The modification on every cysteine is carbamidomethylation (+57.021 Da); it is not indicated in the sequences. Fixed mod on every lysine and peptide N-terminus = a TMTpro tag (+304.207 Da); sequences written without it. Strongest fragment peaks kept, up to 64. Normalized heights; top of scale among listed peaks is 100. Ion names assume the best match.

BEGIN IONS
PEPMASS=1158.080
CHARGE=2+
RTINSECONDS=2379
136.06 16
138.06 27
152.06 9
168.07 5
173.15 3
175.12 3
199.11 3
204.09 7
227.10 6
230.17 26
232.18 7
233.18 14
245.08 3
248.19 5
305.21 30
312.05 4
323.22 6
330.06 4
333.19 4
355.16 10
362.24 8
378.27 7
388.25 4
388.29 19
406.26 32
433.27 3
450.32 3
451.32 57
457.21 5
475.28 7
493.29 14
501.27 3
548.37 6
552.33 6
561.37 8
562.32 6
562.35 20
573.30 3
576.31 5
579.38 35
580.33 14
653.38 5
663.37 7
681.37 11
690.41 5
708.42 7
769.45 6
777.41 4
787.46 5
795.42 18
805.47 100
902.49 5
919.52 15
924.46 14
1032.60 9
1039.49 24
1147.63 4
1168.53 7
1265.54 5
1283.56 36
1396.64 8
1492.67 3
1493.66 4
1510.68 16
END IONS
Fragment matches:
199.11 → internal-PE-CO
227.10 → internal-PE
245.08 → internal-ED
305.21 → cleaved tag
355.16 → internal-PEQ
378.27 → a1
406.26 → b1
451.32 → y1
475.28 → b2-H2O
493.29 → b2
552.33 → a3
561.37 → y2-H2O
562.32 → b3-H2O
562.35 → y2-NH3
579.38 → y2
580.33 → b3
653.38 → a4
663.37 → b4-H2O
681.37 → b4
690.41 → y3-H2O
708.42 → y3
777.41 → b5-H2O
787.46 → y4-H2O
795.42 → b5
805.47 → y4
902.49 → y5-NH3
919.52 → y5
924.46 → b6
1032.60 → y6
1039.49 → b7
1147.63 → y7
1168.53 → b8
1265.54 → b9-H2O
1283.56 → b9
1396.64 → b10
1492.67 → b11-H2O
1493.66 → b11-NH3
1510.68 → b11
Candidate sequences:
- TSSTNEDEDLNPEQK (prob. 99%)
PTMs: only the fixed ones; Chemical formula: C83[13C]14H157N21[15N]4O39; Explained intensity: 73%; Backbone bonds with an ion: 14 of 14; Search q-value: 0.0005; Source protein: Transcription factor 12 (Tcf12, Q61286); Position in protein: 581-595; Precursor neutral mass: 2314.145 Da

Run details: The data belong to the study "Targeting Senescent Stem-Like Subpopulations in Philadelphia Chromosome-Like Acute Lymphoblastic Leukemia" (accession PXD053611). Origin (species): Mus musculus. Experimental condition: run type: fraction series; material: leukemia cells from xenograft; health: CRLF2-rearranged Ph-like B-cell acute lymphoblastic leukemia; treatment: ruxolitinib in vivo; extract: TiO2 phosphopeptide enrichment; mixed channels: ruxolitinib 0, 3, 7, 28, 56 days in two xenograft models; fraction: 18. Peptides were generated by digestion with trypsin. Run on Q Exactive HF, fragmented with HCD.